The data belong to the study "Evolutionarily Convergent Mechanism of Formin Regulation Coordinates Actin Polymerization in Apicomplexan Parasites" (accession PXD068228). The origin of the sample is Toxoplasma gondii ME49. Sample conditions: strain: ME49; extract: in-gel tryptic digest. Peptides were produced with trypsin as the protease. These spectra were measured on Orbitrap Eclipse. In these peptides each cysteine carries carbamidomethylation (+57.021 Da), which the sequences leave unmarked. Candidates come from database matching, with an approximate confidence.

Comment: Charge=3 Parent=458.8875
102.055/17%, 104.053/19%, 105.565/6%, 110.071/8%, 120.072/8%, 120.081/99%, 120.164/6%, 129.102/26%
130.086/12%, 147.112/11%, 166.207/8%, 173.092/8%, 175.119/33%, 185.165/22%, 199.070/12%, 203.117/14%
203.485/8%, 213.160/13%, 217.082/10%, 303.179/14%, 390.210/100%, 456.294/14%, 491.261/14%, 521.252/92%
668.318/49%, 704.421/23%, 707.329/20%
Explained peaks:
Imm-E: 102.055
Imm-M: 104.053
b2-H2O^2: 120.081
y1: 175.119
int(SE-H2O): 199.070
int(SE): 217.082
y2: 303.179
y3: 390.210
b4: 491.261
y4: 521.252
y5: 668.318
b6: 707.329
Matches:
1) KQSFSEFMSQR - confident
Protein's organism: Toxoplasma gondii